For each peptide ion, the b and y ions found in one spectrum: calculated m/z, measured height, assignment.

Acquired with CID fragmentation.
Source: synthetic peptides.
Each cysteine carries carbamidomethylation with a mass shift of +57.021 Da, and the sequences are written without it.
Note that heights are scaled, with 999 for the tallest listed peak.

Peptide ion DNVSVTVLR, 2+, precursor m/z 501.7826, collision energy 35
175.119 80 y1
230.077 410 b2
288.203 120 y2
329.146 330 b3
387.271 140 y3
416.178 120 b4
444.269 30 y8++
488.319 509 y4
515.246 60 b5
587.388 270 y5
616.294 40 b6
674.420 999 y6
715.362 40 b7
773.488 180 y7
828.446 50 b8

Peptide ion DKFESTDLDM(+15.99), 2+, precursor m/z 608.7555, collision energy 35
244.129 86 b2
281.080 345 y2
304.140 25 b5++
354.664 37 b6++
391.198 123 b3
394.164 173 y3
412.177 25 b7++
468.719 37 b8++
509.191 506 y4
520.240 974 b4
526.233 111 b9++
697.271 999 y6
708.320 469 b6
823.347 271 b7
826.313 160 y7
936.431 518 b8
973.382 333 y8
1051.458 506 b9

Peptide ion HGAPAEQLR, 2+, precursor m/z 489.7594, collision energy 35
175.119 30 y1
195.088 300 b2
266.125 270 b3
357.201 60 y6++
392.719 20 y7++
416.262 70 y3
434.215 20 b5
545.304 20 y4
563.257 50 b6
616.341 20 y5
691.316 20 b7
713.394 999 y6
784.431 320 y7
804.400 30 b8
841.453 380 y8

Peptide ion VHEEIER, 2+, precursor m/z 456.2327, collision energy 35
175.119 70 y1
237.135 480 b2
304.162 40 y2
366.177 100 b3
406.698 779 y6++
417.246 80 y3
495.220 40 b4
546.288 160 y4
608.304 30 b5
675.331 999 y5
737.346 60 b6
812.390 10 y6

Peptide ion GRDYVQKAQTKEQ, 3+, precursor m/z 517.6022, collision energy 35
147.076 40 y1
214.130 30 b2
276.119 50 y2
296.148 40 b5++
317.164 20 y5++
329.157 130 b3
352.682 40 y6++
360.177 30 b6++
404.214 150 y3
416.730 370 y7++
424.225 170 b7++
459.743 659 b8++
480.759 90 y8++
492.220 210 b4
505.262 559 y4
523.773 20 b9++
530.293 20 y9++
574.296 150 b10++
591.289 609 b5
611.825 100 y10++
633.320 400 y5
638.344 589 b11++
669.338 240 y11++
702.865 789 b12++
704.357 999 y6
719.347 839 b6
832.452 170 y7
847.442 350 b7
918.479 40 b8
960.511 10 y8

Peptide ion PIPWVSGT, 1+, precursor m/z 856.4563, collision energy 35
494.276 50 b4
593.345 210 b5
646.320 999 y6
680.377 100 b6
737.398 80 b7
759.404 10 y7

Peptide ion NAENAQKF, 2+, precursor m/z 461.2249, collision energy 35
166.086 609 y1
186.087 519 b2
247.142 20 y4++
294.181 759 y2
304.164 20 y5++
315.130 300 b3
368.685 70 y6++
378.685 749 b7++
404.203 410 y7++
422.240 240 y3
429.173 569 b4
493.277 170 y4
500.210 260 b5
607.320 549 y5
628.269 699 b6
736.362 999 y6
756.363 689 b7
807.400 70 y7

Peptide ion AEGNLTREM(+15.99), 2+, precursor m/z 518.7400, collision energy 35
166.053 70 y1
201.087 210 b2
258.108 60 b3
276.626 110 y4++
295.096 80 y2
372.151 110 b4
418.700 240 y7++
436.217 30 b8++
451.197 350 y3
483.221 80 y8++
485.235 260 b5
552.245 999 y4
586.283 60 b6
665.329 280 y5
742.384 210 b7
779.372 80 y6
836.393 519 y7
871.427 150 b8

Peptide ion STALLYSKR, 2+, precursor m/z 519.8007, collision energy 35
175.119 70 y1
189.087 40 b2
260.124 170 b3
277.158 10 y4++
303.214 40 y2
333.700 90 y5++
373.208 200 b4
390.246 430 y3
425.761 599 y7++
476.285 130 y8++
486.292 90 b5
553.309 999 y4
649.356 40 b6
666.393 919 y5
736.388 10 b7
779.477 280 y6
850.515 220 y7